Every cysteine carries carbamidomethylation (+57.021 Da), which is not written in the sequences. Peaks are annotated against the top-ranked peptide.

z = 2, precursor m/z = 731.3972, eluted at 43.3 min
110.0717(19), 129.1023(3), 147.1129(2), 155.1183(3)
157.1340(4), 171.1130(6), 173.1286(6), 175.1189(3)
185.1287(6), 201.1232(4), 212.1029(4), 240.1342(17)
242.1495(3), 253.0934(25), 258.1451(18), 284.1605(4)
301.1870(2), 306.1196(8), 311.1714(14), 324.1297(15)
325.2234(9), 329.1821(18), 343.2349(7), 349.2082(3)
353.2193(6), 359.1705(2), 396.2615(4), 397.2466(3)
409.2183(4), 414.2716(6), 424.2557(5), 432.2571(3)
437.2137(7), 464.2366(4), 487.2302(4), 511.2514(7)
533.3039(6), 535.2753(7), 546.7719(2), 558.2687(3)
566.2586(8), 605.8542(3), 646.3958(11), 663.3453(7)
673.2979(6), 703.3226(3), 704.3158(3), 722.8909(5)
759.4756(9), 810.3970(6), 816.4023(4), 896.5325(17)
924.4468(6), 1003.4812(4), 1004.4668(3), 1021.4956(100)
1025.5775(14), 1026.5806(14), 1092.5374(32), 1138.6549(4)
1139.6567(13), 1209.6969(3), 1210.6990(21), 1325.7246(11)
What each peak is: 175.1189 -> y(1), 432.2571 -> y(4), 533.3039 -> y(5), 646.3958 -> y(6), 759.4756 -> y(7), 896.5325 -> y(8), 1025.5775 -> y(9), 1138.6549 -> y(10), 1209.6969 -> y(11), 253.0934 -> b(2), 324.1297 -> b(3), 437.2137 -> b(4), 566.2586 -> b(5), 703.3226 -> b(6), 816.4023 -> b(7), 306.1196 -> b(3)-18, 535.2753 -> b(10)-18(2+), 409.2183 -> a(4), 722.8909 -> p-17(2+), 110.0717 -> H immonium, 1026.5806 -> y(9) isotope
Rank 1: HDAIEHILTGISR
Confidence: high
PTMs: none
Calculated monoisotopic mass: 1460.7736 Da
Mass error: +4.3 ppm
Explained intensity: 32%
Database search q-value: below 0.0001
Protein: C-CAP/cofactor C-like domain-containing protein (SMACR_03695, A0A8S9A1S2)
Protein positions: 45-57
Order not fixed by the main ion series: H1-D2, G10-S12
Probably co-isolated: LGSIAPNFQADTTK (2+, m/z 731.88): 147.1129 -> y(1), 171.1130 -> b(2), 258.1451 -> b(3), 349.2082 -> y(3), 464.2366 -> y(4), 810.3970 -> y(7), 924.4468 -> y(8), 1021.4956 -> y(9), 1092.5374 -> y(10)

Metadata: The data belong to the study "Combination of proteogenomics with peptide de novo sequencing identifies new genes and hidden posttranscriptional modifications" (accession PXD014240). Organism of origin: Sordaria macrospora. Conditions of this sample: strain: R19027 (wild type); genotype: wild type; genome: PRJNA391581; material: mycelium; time: 7 days; medium: BMM liquid medium; method: trypsin digestion, pH 8. Cleaved with trypsin.